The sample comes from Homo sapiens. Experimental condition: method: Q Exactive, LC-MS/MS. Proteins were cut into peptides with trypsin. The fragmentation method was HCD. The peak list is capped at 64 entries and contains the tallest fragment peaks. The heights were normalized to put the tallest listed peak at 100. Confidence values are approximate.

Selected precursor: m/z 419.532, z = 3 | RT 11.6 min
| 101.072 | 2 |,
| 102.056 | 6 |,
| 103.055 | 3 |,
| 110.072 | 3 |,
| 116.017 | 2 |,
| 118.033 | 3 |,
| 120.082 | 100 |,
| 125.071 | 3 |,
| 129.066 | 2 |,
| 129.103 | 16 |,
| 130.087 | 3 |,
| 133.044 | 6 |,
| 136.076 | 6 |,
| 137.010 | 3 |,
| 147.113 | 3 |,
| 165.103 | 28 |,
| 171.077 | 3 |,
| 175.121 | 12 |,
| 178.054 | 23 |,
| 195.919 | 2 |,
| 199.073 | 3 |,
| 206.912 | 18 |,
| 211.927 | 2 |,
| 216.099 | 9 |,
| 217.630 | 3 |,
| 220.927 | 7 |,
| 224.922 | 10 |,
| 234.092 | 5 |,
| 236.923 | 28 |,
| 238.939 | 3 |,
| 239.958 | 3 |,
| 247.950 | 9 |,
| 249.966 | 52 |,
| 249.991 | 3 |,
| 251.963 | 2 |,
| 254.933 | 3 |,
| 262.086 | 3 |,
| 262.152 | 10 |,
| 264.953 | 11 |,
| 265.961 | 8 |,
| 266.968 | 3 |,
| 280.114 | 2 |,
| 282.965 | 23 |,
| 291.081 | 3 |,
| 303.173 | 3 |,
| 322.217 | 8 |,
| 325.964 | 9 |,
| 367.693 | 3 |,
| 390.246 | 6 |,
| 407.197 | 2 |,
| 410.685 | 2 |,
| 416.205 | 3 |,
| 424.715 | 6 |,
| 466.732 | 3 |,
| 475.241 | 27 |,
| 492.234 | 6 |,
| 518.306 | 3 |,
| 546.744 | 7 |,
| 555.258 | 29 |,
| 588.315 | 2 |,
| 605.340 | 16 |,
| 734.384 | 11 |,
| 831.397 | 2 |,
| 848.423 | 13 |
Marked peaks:
| m/z | ion |
|---|---|
| 101.07 | Imm-Q |
| 102.06 | Imm-E |
| 120.08 | Imm-F |
| 133.04 | Imm-C(cam) |
| 175.12 | y1 |
| 216.10 | internal TN |
| 234.09 | internal C[Carbamidomethyl]T-CO |
| 262.09 | internal C[Carbamidomethyl]T |
| 262.15 | y2 |
| 280.11 | a2 |
| 303.17 | y5(2+) |
| 367.69 | y6(2+) |
| 390.25 | y3 |
| 416.21 | y7-NH3(2+) |
| 424.72 | y7(2+) |
| 466.73 | y8-NH3(2+) |
| 475.24 | y8(2+) |
| 518.31 | y4 |
| 546.74 | y9-NH3(2+) |
| 555.26 | y9(2+) |
| 588.32 | y5-NH3 |
| 605.34 | y5 |
| 734.38 | y6 |
| 831.40 | y7-NH3 |
| 848.42 | y7 |
Proposed peptide: FC[Carbamidomethyl]TNESQKSR
Confidence: secure, 99%
PTMs: carbamidomethylation on C2 | Bonds covered: 9 of 9 | Protein: Phospholysine phosphohistidine inorganic pyrophosphate phosphatase (LHPP, Q9H008) | Location: 52-61 | Organism: Homo sapiens | Order taken from the database: none